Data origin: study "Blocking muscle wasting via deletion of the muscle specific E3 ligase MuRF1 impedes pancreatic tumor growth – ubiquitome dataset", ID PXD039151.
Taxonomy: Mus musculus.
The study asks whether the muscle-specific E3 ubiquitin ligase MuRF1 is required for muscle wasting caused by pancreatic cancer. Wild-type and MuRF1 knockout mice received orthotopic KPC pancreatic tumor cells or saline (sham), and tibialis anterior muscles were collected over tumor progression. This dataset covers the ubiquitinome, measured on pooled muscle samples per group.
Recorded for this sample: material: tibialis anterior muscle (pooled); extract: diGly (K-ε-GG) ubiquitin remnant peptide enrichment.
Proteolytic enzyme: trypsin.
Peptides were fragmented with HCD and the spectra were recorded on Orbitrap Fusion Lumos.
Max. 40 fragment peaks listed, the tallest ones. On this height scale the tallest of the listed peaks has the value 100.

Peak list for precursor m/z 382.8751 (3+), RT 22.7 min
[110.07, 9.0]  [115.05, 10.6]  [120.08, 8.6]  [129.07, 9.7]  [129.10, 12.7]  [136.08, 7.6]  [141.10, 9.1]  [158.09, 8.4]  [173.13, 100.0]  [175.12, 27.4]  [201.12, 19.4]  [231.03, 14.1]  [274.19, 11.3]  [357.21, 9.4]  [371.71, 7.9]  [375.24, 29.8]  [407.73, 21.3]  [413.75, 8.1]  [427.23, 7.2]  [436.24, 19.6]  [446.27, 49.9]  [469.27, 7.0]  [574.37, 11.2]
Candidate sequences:
* SLEEK(gg)ATVR	near certain
Modifications: a diglycine remnant of ubiquitin on K5
Precursor error: -0.5 ppm
Intensity explained: 59%
Backbone bonds with an ion: 5 of 8
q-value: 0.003
Protein's organism: Mus musculus
Measured neutral mass: 1145.603 Da
Order not fixed by the main ion series: S1-L2, E3-K5
Ions assigned: 173.13 = a2; 446.27 = y4; 375.24 = y3; 175.12 = y1; 201.12 = b2; 274.19 = y2; 158.09 = y1-NH3